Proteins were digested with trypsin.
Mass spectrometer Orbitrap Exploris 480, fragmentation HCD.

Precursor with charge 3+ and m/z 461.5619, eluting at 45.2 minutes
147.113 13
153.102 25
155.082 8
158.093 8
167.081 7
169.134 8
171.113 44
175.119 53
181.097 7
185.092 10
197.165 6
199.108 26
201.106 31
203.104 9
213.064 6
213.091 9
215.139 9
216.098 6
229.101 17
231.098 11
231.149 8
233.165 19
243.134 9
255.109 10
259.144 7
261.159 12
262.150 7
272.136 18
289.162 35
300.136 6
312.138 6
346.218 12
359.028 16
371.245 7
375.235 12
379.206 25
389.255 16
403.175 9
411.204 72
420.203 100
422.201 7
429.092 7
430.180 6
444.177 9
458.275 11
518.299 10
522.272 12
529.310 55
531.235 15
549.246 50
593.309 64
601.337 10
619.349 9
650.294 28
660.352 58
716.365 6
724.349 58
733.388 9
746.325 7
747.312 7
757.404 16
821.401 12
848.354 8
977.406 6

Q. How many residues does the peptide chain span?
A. Number of residues: 11.

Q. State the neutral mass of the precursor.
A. Multiplying (m/z − 1.00728) by 3 gives a neutral mass of 1381.664 Da.

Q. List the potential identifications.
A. {"KFLETNTEMNR": "99%"}

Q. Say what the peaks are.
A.
mz,ion
420.20,y3+
175.12,y1+
549.25,y4+
289.16,y2+
650.29,y5+
272.14,y2-NH3+
389.26,b3+
531.24,y4-H2O+
518.30,b4+
601.34,b5-H2O+
733.39,b6+
619.35,b5+
403.18,y3-NH3+
158.09,y1-NH3+
848.35,y7-NH3+
747.31,y6-NH3+
371.25,b3-H2O+
259.14,b2-NH3+
746.33,y6-H2O+
716.37,b6-NH3+
977.41,y8-NH3+
Probable co-eluting peptide: TPMAM(+15.99)LSR, 2+, precursor 461.73. Ions: b2+ 199.11, y2+ 262.15, y3+ 375.24, y4+ 522.27, y5+ 593.31, y6+ 724.35, y7+ 821.40